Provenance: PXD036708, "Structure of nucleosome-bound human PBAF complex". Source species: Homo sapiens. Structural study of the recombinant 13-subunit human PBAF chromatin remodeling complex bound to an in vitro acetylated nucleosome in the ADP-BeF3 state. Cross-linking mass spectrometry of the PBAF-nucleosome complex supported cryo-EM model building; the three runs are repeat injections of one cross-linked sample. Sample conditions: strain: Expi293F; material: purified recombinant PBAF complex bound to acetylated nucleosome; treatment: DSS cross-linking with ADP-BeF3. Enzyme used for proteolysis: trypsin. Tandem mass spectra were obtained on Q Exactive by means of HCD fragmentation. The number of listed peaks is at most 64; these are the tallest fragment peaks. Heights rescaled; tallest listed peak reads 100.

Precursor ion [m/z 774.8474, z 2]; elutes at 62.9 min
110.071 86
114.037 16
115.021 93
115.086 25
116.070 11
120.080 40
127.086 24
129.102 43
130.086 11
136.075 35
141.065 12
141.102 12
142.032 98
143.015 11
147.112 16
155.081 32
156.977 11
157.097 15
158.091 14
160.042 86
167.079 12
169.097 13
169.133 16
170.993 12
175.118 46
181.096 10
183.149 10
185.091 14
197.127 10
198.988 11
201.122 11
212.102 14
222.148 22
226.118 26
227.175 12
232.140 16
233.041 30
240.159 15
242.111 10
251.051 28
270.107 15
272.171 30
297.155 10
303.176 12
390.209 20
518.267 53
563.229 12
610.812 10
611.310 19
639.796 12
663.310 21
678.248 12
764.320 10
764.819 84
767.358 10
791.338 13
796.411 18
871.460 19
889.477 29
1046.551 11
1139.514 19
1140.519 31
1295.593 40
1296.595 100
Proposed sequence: ASEVEEILDGN[Deamidated]DEK
Estimated confidence: uncertain
Close rivals: none close
Neutral mass: 1547.680 Da
Annotated peaks: y1-H2O 129.102, y1-NH3 130.086, b2-H2O 141.065, y1 147.112, b3-H2O 270.107, y5 563.229, y6 678.248, y7 791.338, b11-H2O 1140.519